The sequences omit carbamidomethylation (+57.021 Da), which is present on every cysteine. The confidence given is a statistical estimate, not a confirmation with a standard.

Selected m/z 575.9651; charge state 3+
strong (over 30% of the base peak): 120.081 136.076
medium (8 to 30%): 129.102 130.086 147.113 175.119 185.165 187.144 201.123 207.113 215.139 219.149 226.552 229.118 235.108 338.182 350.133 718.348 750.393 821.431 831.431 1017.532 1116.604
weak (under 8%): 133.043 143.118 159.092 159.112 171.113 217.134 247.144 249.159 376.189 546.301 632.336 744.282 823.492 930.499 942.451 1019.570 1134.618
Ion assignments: 120.081 -> F immonium, 136.076 -> Y immonium, 143.118 -> internal LG-28, 171.113 -> internal LG, 175.119 -> y1, 201.123 -> internal DI-28, 207.113 -> a2, 219.149 -> internal FV-28, 229.118 -> internal DI, 235.108 -> b2, 247.144 -> internal FV, 350.133 -> b3, 376.189 -> internal DIF, 546.301 -> y4, 632.336 -> y11^2+, 718.348 -> y6, 831.431 -> y7, 930.499 -> y8, 1017.532 -> y9, 1116.604 -> y10
Match: YADIFVSVLGDENKR
Estimated confidence: very strong
Mods: none
Chemical formula: C77H120N20O25
Share of listed intensity explained: 69%
Bond coverage: 10 of 14
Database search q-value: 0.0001
Protein match: Ribosome-binding factor A (rbfA, H9UA09)
Residues: 50-64
Species: Fervidobacterium pennivorans

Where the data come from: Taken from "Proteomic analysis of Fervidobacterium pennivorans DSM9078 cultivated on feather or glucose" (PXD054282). Sample organism: Fervidobacterium pennivorans DSM 9078. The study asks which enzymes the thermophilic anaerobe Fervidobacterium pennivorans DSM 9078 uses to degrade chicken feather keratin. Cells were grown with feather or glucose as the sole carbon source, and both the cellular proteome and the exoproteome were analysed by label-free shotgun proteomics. The proteins had been digested by trypsin. The measurements were made on Orbitrap Exploris 480.